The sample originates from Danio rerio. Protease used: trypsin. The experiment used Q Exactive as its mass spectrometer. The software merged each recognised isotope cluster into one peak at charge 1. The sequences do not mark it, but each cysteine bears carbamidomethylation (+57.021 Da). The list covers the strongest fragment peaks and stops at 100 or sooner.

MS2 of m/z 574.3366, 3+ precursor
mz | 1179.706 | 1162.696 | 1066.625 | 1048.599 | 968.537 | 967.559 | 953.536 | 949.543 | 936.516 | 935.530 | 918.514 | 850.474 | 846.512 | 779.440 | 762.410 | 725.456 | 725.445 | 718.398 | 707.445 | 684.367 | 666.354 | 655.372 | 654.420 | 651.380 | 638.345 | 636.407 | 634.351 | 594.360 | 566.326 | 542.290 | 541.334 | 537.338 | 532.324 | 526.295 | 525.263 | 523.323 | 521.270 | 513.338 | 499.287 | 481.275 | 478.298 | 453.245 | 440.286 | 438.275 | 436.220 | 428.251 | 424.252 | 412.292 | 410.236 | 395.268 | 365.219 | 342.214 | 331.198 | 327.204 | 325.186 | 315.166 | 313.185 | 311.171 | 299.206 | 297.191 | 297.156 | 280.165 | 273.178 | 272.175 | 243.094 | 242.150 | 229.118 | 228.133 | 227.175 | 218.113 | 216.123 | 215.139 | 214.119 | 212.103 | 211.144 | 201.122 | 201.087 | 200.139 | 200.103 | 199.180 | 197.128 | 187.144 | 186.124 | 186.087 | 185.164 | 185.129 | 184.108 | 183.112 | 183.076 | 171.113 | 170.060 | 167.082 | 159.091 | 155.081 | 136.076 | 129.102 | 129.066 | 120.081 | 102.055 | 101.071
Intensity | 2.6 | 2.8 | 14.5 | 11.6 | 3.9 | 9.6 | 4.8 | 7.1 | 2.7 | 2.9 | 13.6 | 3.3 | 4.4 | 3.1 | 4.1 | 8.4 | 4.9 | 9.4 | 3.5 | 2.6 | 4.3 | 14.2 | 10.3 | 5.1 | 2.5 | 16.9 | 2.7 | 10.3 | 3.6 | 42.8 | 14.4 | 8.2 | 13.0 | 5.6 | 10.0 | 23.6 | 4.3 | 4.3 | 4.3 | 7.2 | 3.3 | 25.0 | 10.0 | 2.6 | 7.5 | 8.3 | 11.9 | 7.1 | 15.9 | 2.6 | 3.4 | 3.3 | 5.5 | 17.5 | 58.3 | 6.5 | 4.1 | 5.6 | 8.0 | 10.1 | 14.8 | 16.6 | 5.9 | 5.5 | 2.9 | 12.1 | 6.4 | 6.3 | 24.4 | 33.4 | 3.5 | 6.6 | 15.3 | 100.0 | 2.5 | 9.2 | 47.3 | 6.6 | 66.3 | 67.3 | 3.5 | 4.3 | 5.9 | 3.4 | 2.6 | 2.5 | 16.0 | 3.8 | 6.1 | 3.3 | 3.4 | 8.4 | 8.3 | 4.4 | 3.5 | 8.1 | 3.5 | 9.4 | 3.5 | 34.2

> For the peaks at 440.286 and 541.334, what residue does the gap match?
The gap equals 101.048 and corresponds to threonine (T), which has a residue mass of 101.048.

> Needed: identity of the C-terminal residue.
A (alanine).

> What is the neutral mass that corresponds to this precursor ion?
Computed: 1719.988 Da. Method: (m/z − 1.00728) × 3.

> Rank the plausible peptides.
- LLGGVTIAQGGVLPNIQA | 0.99

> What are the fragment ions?
101.071 Imm-Q, 199.180 a(2), 200.103 y(2)-H2O, 201.087 y(2)-NH3, 214.119 internal GGV, 218.113 y(2), 227.175 b(2), 228.133 internal LGG, 313.185 y(3)-H2O, 315.166 internal GGVT, 325.186 internal LPN, 327.204 internal LGGV, 331.198 y(3), 412.292 a(5), 424.252 internal VLPN, 440.286 b(5), 453.245 internal PNIQ, 513.338 a(6), 523.323 b(6)-H2O, 525.263 y(5)-NH3, 541.334 b(6), 542.290 y(5), 636.407 b(7)-H2O, 638.345 y(6)-NH3, 654.420 b(7), 655.372 y(6), 707.445 b(8)-H2O, 725.456 b(8), 949.543 b(11)-H2O, 967.559 b(11), 1066.625 b(12), 1179.706 b(13)

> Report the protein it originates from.
Histone H2AX (h2ax, Q7ZUY3), residues 97 to 114 (other genes whose proteins hold it: 15).

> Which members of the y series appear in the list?
y2, y3, y5 and y6.

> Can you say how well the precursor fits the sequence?
With a calculated m/z of 574.3367, the error comes to -0.2 ppm.